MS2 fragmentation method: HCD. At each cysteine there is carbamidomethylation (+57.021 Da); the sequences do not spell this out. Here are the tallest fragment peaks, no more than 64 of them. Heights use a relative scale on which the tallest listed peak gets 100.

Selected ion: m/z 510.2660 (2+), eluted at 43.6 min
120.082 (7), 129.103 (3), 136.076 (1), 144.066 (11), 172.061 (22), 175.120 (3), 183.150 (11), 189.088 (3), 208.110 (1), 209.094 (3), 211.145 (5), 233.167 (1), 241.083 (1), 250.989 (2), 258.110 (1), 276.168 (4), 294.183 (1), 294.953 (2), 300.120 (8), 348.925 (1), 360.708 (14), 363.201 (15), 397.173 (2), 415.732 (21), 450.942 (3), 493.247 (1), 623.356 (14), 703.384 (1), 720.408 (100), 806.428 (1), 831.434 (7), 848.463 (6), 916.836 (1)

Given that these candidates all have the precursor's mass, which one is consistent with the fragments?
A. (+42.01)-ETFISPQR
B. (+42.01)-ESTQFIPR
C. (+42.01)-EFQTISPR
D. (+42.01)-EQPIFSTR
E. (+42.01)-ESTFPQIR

D, which is (+42.01)-EQPIFSTR.

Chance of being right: 99%
Explained peaks: 175.120 -> y1 | 276.168 -> y2 | 363.201 -> y3 | 623.356 -> y5 | 720.408 -> y6 | 360.708 -> y6++ | 848.463 -> y7 | 172.061 -> b1 | 300.120 -> b2 | 397.173 -> b3 | 493.247 -> y4-NH3 | 703.384 -> y6-NH3 | 831.434 -> y7-NH3 | 415.732 -> y7-H2O++ | 144.066 -> a1 | 183.150 -> int(PI-CO) | 189.088 -> int(ST) | 211.145 -> int(PI) | 120.082 -> Imm-F